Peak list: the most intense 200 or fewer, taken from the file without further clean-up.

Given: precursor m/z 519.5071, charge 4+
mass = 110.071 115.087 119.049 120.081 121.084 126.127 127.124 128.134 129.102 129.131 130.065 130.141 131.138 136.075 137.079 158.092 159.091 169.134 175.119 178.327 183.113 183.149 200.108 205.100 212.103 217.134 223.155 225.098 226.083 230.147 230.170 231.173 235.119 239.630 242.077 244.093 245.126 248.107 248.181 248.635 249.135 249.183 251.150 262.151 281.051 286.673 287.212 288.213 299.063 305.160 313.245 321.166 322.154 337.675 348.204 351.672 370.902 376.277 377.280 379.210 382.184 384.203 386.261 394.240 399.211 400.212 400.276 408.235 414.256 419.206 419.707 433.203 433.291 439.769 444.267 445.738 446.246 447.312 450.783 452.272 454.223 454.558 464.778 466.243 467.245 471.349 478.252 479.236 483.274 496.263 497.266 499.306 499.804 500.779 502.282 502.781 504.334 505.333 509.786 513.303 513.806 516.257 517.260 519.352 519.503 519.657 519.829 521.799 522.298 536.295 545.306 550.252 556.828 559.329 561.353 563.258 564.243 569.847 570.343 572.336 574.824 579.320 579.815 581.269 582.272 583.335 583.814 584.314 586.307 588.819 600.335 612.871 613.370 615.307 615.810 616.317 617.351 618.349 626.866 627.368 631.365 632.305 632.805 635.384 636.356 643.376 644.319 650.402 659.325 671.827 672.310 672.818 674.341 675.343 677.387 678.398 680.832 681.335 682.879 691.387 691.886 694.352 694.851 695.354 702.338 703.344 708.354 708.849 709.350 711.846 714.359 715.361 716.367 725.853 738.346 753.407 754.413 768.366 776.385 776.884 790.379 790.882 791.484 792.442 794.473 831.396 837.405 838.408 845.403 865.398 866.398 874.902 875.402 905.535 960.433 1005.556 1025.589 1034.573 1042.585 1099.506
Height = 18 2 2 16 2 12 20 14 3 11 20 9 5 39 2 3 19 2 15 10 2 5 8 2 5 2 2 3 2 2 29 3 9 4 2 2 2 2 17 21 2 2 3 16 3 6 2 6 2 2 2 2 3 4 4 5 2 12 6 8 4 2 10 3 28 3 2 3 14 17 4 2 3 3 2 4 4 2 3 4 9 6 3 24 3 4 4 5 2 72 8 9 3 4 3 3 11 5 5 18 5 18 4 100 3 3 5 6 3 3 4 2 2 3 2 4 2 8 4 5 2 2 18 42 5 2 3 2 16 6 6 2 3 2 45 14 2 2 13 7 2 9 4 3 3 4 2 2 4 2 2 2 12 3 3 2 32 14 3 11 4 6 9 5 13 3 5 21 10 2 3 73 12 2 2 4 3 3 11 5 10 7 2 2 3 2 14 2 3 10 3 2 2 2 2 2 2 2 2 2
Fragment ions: 175.119 is y1 | 262.151 is y2 | 399.211 is y3 | 200.108 is y3^2+ | 496.263 is y4 | 248.635 is y4^2+ | 659.325 is y5 | 845.403 is y6 | 960.433 is y7 | 632.305 is y9^2+ | 680.832 is y10^2+ | 454.223 is y10^3+ | 738.346 is y11^2+ | 874.902 is y13^2+ | 414.256 is b2 | 600.335 is b3 | 715.361 is b4 | 615.810 is b8^2+ | 708.849 is b9^2+ | 790.379 is b10^2+ | 158.092 is y1-NH3 | 245.126 is y2-NH3 | 382.184 is y3-NH3 | 478.252 is y4-H2O | 479.236 is y4-NH3 | 239.630 is y4-H2O^2+ | 1099.506 is y8-NH3 | 550.252 is y8-NH3^2+ | 671.827 is y10-H2O^2+ | 386.261 is a2 | 572.336 is a3 | 225.098 is int HS | 235.119 is int PH | 322.154 is int PHS | 419.206 is int FRD | 516.257 is int DPFR | 702.338 is int PFRDW | 865.398 is int PFRDWY | 110.071 is H immonium | 120.081 is F immonium | 136.075 is Y immonium | 159.091 is W immonium | 230.170 is whole tag | 126.127 is reporter | 127.124 is reporter | 128.134 is reporter | 129.131 is reporter | 130.141 is reporter | 131.138 is reporter | 121.084 is F immonium isotope | 137.079 is Y immonium isotope | 231.173 is whole tag isotope | 249.135 is y4^2+ isotope | 400.212 is y3 isotope | 454.558 is y10^3+ isotope | 497.266 is y4 isotope | 517.260 is int DPFR isotope | 632.805 is y9^2+ isotope | 681.335 is y10^2+ isotope | 703.344 is int PFRDW isotope | 709.350 is b9^2+ isotope | 716.367 is b4 isotope | 790.882 is b10^2+ isotope | 866.398 is int PFRDWY isotope | 875.402 is y13^2+ isotope
Sequences that fit: {"[+229.1629]-PSWDPFRDWYPHSR": 0.99}
Mods: a TMT 6/10/11-plex tag on the N-terminus
Precursor error: -0.9 ppm
Intensity explained: 51%
Backbone bonds with an ion: 12 of 13
Protein: Heat shock protein beta-1 (HSPB1, P04792)
Protein positions: 14-27
Species: Homo sapiens
Neutral mass: 2073.999 Da
Cleavage: one end was not made by the enzyme

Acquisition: The biological source of the sample is Homo sapiens. The proteins had been digested by trypsin. For these measurements the instrument was Orbitrap Fusion Lumos and fragmentation was done by HCD.